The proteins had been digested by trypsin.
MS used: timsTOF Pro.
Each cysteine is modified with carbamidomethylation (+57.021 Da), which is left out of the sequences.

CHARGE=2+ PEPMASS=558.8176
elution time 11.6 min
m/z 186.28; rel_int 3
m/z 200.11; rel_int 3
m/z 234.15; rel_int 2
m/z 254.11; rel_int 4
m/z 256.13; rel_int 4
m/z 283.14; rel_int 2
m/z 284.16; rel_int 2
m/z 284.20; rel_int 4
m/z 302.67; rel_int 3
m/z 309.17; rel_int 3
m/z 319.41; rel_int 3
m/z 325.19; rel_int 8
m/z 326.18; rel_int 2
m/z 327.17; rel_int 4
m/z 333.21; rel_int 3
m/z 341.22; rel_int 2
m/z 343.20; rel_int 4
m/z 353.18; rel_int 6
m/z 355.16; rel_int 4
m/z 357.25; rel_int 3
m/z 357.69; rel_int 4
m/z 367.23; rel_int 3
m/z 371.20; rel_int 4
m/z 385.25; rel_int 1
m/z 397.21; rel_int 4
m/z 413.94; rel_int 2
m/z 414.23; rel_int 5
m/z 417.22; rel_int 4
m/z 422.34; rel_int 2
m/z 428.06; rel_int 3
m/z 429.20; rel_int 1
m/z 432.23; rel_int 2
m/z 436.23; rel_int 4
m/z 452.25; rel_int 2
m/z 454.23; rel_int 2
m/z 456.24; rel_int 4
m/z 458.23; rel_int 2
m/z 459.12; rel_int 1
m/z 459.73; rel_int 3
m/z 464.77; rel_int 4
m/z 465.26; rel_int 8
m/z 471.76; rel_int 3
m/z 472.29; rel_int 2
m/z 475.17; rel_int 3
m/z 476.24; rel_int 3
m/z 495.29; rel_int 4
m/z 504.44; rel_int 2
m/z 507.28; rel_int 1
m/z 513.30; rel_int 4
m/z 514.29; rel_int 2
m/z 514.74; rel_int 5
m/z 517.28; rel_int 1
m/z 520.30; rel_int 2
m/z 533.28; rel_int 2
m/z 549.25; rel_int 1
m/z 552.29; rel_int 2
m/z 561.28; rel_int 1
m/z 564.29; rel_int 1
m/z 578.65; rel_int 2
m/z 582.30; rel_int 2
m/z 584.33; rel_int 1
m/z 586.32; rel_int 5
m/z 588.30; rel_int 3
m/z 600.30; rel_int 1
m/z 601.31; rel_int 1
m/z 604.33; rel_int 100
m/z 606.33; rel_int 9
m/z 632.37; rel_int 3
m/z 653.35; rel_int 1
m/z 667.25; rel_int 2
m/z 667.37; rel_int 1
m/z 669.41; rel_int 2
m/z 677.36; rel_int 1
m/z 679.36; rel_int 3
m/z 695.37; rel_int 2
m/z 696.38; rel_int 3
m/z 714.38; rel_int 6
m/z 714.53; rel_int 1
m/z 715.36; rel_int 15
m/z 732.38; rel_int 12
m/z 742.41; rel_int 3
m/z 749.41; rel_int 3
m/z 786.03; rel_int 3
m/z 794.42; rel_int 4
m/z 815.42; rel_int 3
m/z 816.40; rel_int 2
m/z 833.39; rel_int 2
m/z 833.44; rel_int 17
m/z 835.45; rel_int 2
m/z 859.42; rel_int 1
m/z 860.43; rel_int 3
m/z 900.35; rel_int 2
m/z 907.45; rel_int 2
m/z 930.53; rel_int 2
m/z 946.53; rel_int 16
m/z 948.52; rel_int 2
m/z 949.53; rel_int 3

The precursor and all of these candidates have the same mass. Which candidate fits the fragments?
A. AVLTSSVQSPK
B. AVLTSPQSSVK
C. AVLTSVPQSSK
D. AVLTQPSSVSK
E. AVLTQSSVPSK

AVLTQPSSVSK, labeled D. Looking at matched b and y ions, we get 6 for A, 7 for B, 7 for C, 12 for D and 10 for E.

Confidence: near certain
Explained peaks: 234.15: y2, 284.20: b3, 302.67: y6 2+, 325.19: LTQ-H2O internal, 333.21: y3, 343.20: LTQ internal, 357.69: y7-H2O 2+, 367.23: b4-H2O, 385.25: b4, 417.22: y8 2+, 458.23: PSSVS internal, 465.26: y9-NH3 2+, 495.29: b5-H2O, 507.28: y5, 513.30: b5, 514.29: y10-H2O 2+, 586.32: y6-H2O, 604.33: y6, 714.38: y7-H2O, 715.36: y7-NH3, 732.38: y7, 815.42: y8-H2O, 816.40: y8-NH3, 833.44: y8, 946.53: y9